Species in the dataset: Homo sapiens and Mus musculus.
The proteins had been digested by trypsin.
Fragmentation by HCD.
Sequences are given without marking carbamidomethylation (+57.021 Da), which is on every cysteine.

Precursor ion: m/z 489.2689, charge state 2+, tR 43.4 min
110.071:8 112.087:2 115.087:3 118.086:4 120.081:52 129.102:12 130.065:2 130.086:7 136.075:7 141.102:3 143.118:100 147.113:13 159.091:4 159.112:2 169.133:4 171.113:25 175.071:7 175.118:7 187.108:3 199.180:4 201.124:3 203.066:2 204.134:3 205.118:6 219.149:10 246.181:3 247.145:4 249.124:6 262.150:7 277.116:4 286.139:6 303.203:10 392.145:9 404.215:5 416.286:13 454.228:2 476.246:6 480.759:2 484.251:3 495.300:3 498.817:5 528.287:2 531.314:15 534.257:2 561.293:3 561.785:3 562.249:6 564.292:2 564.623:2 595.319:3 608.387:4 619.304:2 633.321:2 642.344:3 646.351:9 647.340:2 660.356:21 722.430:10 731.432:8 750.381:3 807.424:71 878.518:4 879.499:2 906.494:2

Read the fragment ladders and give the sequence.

Precursor neutral mass is 976.523 Da (m/z 489.2689, charge state 2+).

y series (read from the C-terminus; start 19.018, water plus a proton):
y1 147.113: +128.095 = K
y2 246.181: +99.068 = V
y3 303.203: +57.022 = G
y4 416.286: +113.083 = L/I
y5 531.314: +115.028 = D
y6 660.356: +129.042 = E
y7 807.424: +147.068 = F
y8 906.494: +99.070 = V
Beyond the last y ion, up to the whole peptide (MH+): 71.04 = A

b ladder (N-terminus first), start = proton (1.007):
b2 171.113: +170.106 = a gap that could be A + V, or G + L/I
b ion 562.249: +391.136 = a stretch of undetermined residues

Matched to AVFEDLGVK, 976.523 Da calc. Telling L from I takes more than these masses.

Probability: 0.99
Fragment matches: imm F at 120.081, y1-H2O at 129.102, y1-NH3 at 130.086, a2 at 143.118, y1 at 147.113, b2 at 171.113, internal VF-CO at 219.149, y2 at 246.181, internal VF at 247.145, internal FE-CO at 249.124, internal FE at 277.116, internal DLG at 286.139, y3 at 303.203, internal FED at 392.145, y7++ at 404.215, y4 at 416.286, precursor-NH3++ at 480.759, y5 at 531.314, a5 at 534.257, b5 at 562.249, y6-H2O at 642.344, y6 at 660.356, y7 at 807.424, y8 at 906.494